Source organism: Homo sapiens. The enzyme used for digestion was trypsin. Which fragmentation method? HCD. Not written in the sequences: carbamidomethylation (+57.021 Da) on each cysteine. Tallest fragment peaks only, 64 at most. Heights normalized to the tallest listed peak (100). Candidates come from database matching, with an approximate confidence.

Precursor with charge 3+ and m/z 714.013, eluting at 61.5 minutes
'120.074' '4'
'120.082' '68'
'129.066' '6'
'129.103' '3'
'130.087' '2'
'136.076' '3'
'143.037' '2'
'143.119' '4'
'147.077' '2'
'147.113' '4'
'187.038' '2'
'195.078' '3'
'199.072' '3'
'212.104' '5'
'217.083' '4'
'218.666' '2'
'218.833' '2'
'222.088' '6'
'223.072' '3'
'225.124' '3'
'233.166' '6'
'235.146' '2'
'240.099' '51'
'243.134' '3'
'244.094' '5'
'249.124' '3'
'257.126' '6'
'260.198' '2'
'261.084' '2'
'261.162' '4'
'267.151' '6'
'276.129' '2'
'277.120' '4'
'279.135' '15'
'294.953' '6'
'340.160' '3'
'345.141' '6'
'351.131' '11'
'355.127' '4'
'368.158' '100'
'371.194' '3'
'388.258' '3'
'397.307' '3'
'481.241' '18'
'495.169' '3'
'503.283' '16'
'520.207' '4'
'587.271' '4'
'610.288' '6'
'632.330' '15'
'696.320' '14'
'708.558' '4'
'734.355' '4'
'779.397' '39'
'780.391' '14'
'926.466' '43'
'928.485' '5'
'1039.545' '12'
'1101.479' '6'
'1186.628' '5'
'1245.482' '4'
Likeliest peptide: [-17.0265]-QQQLESEQFLFFEDQLK
Confidence in the match: 99%
Other candidates: none
Modifications: cyclisation to pyroglutamate on the N-terminus; Monoisotopic mass: 2139.0161 Da; From protein: AMSH-like protease (STAMBPL1, Q96FJ0); Residues: 169-185; Residues whose order the peaks leave open: Q1-Q2, S6-Q8
Peak labels: 368.158 [b3], 120.082 [imm F], 240.099 [b2], 926.466 [y7], 779.397 [y6], 481.241 [b4], 503.283 [y4], 632.330 [y5], 1039.545 [y8], 351.131 [b3-NH3], 257.126 [internal QQ], 1101.479 [b9], 222.088 [b2-H2O], 345.141 [internal SEQ], 610.288 [b5], 233.166 [internal FL-CO], 1186.628 [y9], 212.104 [a2], 244.094 [internal DQ], 261.162 [internal FL], 277.120 [internal FE], 147.113 [y1], 520.207 [internal FEDQ], 217.083 [internal ES], 388.258 [y3], 371.194 [internal QLE], 340.160 [a3], 225.124 [internal LE-H2O], 223.072 [b2-NH3], 243.134 [internal LE], 129.103 [y1-H2O], 249.124 [internal FE-CO], 199.072 [internal ES-H2O], 260.198 [y2], 130.087 [y1-NH3]